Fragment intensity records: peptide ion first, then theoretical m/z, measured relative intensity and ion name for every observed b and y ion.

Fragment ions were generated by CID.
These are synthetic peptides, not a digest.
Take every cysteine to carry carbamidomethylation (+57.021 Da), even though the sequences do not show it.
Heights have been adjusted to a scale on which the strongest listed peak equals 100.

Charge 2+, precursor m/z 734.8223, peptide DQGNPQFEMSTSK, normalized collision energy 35
234.145(1) (y2)
244.093(9) (b2)
301.114(2) (b3)
335.193(4) (y3)
415.157(17) (b4)
422.225(7) (y4)
527.747(7) (y9 2+)
553.265(8) (y5)
584.769(2) (y10 2+)
613.280(2) (y11 2+)
640.269(2) (b6)
677.309(4) (y12 2+)
682.308(15) (y6)
787.337(4) (b7)
829.376(10) (y7)
916.380(4) (b8)
957.435(2) (y8)
1047.420(4) (b9)
1054.487(100) (y9)
1134.452(2) (b10)
1168.530(7) (y10)
1225.552(23) (y11)
1235.500(1) (b11)

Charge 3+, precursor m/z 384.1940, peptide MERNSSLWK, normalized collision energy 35
147.113(5) (y1)
223.642(1) (y3 2+)
261.090(5) (b2)
266.121(4) (b4 2+)
267.158(2) (y4 2+)
309.637(7) (b5 2+)
310.674(3) (y5 2+)
333.192(12) (y2)
353.153(10) (b6 2+)
409.695(2) (b7 2+)
417.191(2) (b3)
446.276(66) (y3)
502.735(12) (b8 2+)
510.267(100) (y8 2+)
531.234(5) (b4)
533.308(15) (y4)
618.266(2) (b5)
620.340(3) (y5)
705.298(2) (b6)
818.383(3) (b7)

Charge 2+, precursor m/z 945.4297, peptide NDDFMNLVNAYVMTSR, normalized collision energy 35
345.104(5) (b3)
363.199(10) (y3)
492.173(10) (b4)
494.239(52) (y4)
593.308(48) (y5)
623.213(14) (b5)
737.256(14) (b6)
756.371(67) (y6)
773.381(10) (y13 2+)
827.408(38) (y7)
850.340(71) (b7)
888.408(19) (y15 2+)
941.451(10) (y8)
1040.519(100) (y9)
1063.451(10) (b9)
1134.488(29) (b10)
1153.603(38) (y10)
1267.646(57) (y11)
1297.552(24) (b11)
1396.620(33) (b12)
1398.687(24) (y12)
1527.661(14) (b13)
1545.755(5) (y13)
1628.708(10) (b14)

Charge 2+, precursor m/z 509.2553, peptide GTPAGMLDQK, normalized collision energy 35
275.171(2) (y2)
327.166(2) (b4)
390.198(2) (y3)
430.221(100) (y8 2+)
480.745(1) (y9 2+)
503.282(3) (y4)
628.312(1) (b7)
634.323(1) (y5)
691.344(5) (y6)
743.339(1) (b8)
859.434(6) (y8)

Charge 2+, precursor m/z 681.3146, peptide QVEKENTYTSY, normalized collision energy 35
269.113(85) (y2)
370.161(69) (y3)
496.738(8) (b8 2+)
533.224(54) (y4)
547.262(38) (b9 2+)
590.778(54) (b10 2+)
634.272(23) (y5)
728.357(15) (b6)
748.315(8) (y6)
829.405(31) (b7)
877.357(8) (y7)
992.468(100) (b8)
1005.452(23) (y8)
1093.516(85) (b9)
1134.495(54) (y9)